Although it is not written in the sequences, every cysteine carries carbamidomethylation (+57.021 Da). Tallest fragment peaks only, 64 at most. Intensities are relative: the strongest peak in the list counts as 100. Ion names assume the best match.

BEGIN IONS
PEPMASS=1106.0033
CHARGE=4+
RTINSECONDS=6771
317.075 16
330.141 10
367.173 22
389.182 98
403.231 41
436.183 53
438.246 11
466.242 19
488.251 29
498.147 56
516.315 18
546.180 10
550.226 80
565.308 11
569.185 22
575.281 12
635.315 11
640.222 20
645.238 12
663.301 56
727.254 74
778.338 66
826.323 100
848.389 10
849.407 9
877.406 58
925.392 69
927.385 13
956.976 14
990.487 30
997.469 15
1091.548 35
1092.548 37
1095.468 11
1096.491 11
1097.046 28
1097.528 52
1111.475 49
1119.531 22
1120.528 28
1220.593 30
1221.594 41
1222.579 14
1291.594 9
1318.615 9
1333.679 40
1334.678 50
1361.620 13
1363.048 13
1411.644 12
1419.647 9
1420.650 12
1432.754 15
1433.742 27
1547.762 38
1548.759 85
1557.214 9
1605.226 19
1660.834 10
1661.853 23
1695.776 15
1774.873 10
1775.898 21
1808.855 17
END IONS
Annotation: none made
Peptide matches: unassigned
Precursor neutral mass: 4419.984 Da

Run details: Sample organism: Homo sapiens. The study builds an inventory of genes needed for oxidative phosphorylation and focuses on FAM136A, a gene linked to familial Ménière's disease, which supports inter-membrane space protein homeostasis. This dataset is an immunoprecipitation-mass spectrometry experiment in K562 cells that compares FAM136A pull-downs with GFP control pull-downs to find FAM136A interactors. The peptides come from proteins digested with trypsin. Peptides were fragmented with HCD and the spectra were recorded on Orbitrap Exploris 480.